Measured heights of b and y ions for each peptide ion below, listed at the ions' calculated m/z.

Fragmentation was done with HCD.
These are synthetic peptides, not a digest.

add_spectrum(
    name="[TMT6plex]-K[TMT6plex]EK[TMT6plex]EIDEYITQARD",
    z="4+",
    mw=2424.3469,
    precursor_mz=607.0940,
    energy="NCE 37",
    m_z=[134.04, 290.15, 294.22, 358.58, 358.74, 361.18, 401.60, 439.29, 477.63, 489.24, 520.65, 575.00, 587.43, 590.29, 601.89, 612.70, 646.38, 658.43, 689.06, 703.37, 712.74, 715.94, 780.47, 862.00, 866.44, 995.48, 1110.51, 1223.59],
    abundance=[3, 3, 17, 4, 7, 8, 29, 8, 100, 10, 57, 35, 3, 58, 6, 10, 5, 2, 2, 22, 4, 24, 30, 15, 9, 13, 5, 2],
    assignment=["y1", "y2", "b1^2", "b3^3", "b2^2", "y3", "b4^3", "b5^3", "b6^3", "y4", "b7^3", "b8^3", "b1", "y5", "b4^2", "b9^3", "b10^3", "b5^2", "b11^3", "y6", "b12^3", "b6^2", "b7^2", "b8^2", "y7", "y8", "y9", "y10"]
)

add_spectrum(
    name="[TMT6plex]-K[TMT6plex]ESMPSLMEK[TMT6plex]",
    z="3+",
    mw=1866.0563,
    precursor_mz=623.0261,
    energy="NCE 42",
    m_z=[294.22, 358.74, 376.28, 402.26, 467.27, 467.78, 505.32, 516.30, 559.82, 587.43, 616.36, 636.36, 681.88, 716.47, 749.44, 803.50, 836.47, 933.53, 934.54, 1031.60, 1064.57, 1118.63, 1151.60, 1231.71, 1280.64],
    abundance=[19, 60, 83, 100, 5, 48, 50, 11, 51, 13, 16, 45, 4, 12, 20, 20, 21, 33, 22, 2, 2, 4, 2, 2, 2],
    assignment=["b1^2", "b2^2", "y1", "b3^2", "y6^2", "b4^2", "y2", "b5^2", "b6^2", "b1", "b7^2", "y3", "b8^2", "b2", "y4", "b3", "y5", "y6", "b4", "b5", "y7", "b6", "y8", "b7", "y9"]
)

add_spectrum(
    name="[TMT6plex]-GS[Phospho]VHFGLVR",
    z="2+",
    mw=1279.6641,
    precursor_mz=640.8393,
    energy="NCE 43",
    m_z=[175.12, 274.19, 287.19, 345.66, 387.27, 419.20, 444.29, 447.71, 454.19, 591.36, 690.32, 728.42, 827.49],
    abundance=[100, 12, 29, 20, 6, 5, 24, 13, 4, 31, 4, 18, 12],
    assignment=["y1", "y2", "b1", "b4^2", "y3", "b5^2", "y4", "b6^2", "b2", "y5", "b4", "y6", "y7"]
)

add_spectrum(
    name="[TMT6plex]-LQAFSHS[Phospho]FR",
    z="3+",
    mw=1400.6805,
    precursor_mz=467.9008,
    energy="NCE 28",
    m_z=[175.12, 313.63, 322.19, 343.25, 357.14, 430.68, 457.26, 466.19, 471.31, 489.19, 540.76, 542.35, 626.24, 689.42, 713.28, 776.45, 860.35],
    abundance=[10, 24, 24, 11, 20, 7, 5, 2, 48, 8, 7, 100, 5, 25, 14, 18, 2],
    assignment=["y1", "y4^2", "y2", "b1", "y5^2", "y6^2", "b6^2", "y7^2", "b2", "y3", "b7^2", "b3", "y4", "b4", "y5", "b5", "y6"]
)

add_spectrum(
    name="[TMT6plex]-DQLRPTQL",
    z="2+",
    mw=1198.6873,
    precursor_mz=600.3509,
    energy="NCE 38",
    m_z=[132.10, 260.16, 361.21, 371.72, 420.25, 458.26, 470.77, 534.80, 742.44, 940.54, 1068.60],
    abundance=[9, 24, 10, 38, 71, 48, 53, 100, 56, 23, 6],
    assignment=["y1", "y2", "y3", "b4^2", "b5^2", "y4", "b6^2", "b7^2", "b4", "b6", "b7"]
)

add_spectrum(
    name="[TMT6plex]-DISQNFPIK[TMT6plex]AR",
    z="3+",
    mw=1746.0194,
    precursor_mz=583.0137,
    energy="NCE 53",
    m_z=[175.12, 246.16, 345.20, 407.28, 458.28, 545.31, 603.41, 645.38, 673.37, 716.50, 787.41, 813.55],
    abundance=[33, 7, 100, 2, 32, 24, 1, 7, 12, 1, 8, 5],
    assignment=["y1", "y2", "b1", "y5^2", "b2", "b3", "y3", "y9^2", "b4", "y4", "b5", "y5"]
)

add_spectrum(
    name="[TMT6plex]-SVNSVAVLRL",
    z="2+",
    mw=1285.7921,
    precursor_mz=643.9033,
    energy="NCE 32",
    m_z=[132.10, 288.20, 317.20, 401.29, 416.27, 500.36, 530.31, 571.39, 578.36, 617.35, 670.46, 716.41, 757.49, 787.45, 871.54, 886.52, 970.60, 999.60],
    abundance=[1, 9, 33, 6, 22, 3, 13, 10, 100, 15, 5, 21, 7, 42, 16, 30, 11, 8],
    assignment=["y1", "y2", "b1", "y3", "b2", "y4", "b3", "y5", "b9^2", "b4", "y6", "b5", "y7", "b6", "y8", "b7", "y9", "b8"]
)

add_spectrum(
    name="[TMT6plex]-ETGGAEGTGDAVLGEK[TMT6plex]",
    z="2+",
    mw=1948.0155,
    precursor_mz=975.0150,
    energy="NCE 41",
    m_z=[359.21, 376.28, 460.26, 505.32, 517.28, 562.34, 574.30, 645.34, 675.42, 774.38, 774.49, 831.40, 845.53, 932.45, 960.56, 989.47, 1017.58, 1104.50, 1118.63, 1175.54, 1274.61, 1304.69, 1387.69, 1432.75, 1489.77, 1573.75, 1590.82],
    abundance=[91, 92, 33, 24, 30, 86, 57, 51, 64, 46, 8, 27, 37, 12, 5, 9, 10, 100, 4, 37, 19, 2, 5, 2, 3, 2, 2],
    assignment=["b1", "y1", "b2", "y2", "b3", "y3", "b4", "b5", "y4", "b6", "y5", "b7", "y6", "b8", "y7", "b9", "y8", "b10", "y9", "b11", "b12", "y11", "b13", "y13", "y14", "b15", "y15"]
)

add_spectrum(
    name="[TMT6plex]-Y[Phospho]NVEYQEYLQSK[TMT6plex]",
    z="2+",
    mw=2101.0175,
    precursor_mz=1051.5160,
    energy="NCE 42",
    m_z=[376.28, 463.31, 473.20, 587.24, 591.37, 686.31, 704.45, 815.35, 867.51, 978.42, 996.56, 1106.48, 1124.61, 1235.52, 1287.68, 1398.58, 1416.72, 1511.67],
    abundance=[53, 70, 60, 100, 41, 46, 23, 68, 16, 21, 9, 18, 5, 14, 4, 5, 2, 2],
    assignment=["y1", "y2", "b1", "b2", "y3", "b3", "y4", "b4", "y5", "b5", "y6", "b6", "y7", "b7", "y8", "b8", "y9", "b9"]
)

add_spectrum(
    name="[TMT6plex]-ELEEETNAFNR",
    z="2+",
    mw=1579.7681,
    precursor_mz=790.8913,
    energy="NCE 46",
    m_z=[175.12, 289.16, 359.21, 436.23, 472.30, 507.27, 601.34, 621.31, 722.36, 730.38, 851.40, 859.42, 960.47, 980.44, 1074.52, 1109.49, 1222.57],
    abundance=[67, 11, 100, 8, 45, 12, 77, 8, 13, 66, 7, 45, 12, 6, 9, 3, 3],
    assignment=["y1", "y2", "b1", "y3", "b2", "y4", "b3", "y5", "y6", "b4", "y7", "b5", "b6", "y8", "b7", "y9", "y10"]
)

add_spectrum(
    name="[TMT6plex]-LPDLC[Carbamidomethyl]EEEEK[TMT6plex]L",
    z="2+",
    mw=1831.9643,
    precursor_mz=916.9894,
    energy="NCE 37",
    m_z=[343.25, 440.31, 489.36, 555.33, 618.40, 668.42, 745.87, 747.45, 828.45, 851.44, 876.49, 957.49, 1005.53, 1086.53, 1165.56, 1215.58, 1278.64, 1344.62, 1393.67, 1490.72],
    abundance=[100, 2, 27, 41, 20, 4, 2, 13, 3, 4, 12, 3, 8, 5, 9, 3, 10, 2, 2, 20],
    assignment=["b1", "b2", "y2", "b3", "y3", "b4", "y10^2", "y4", "b5", "b10^2", "y5", "b6", "y6", "b7", "y7", "b8", "y8", "b9", "y9", "y10"]
)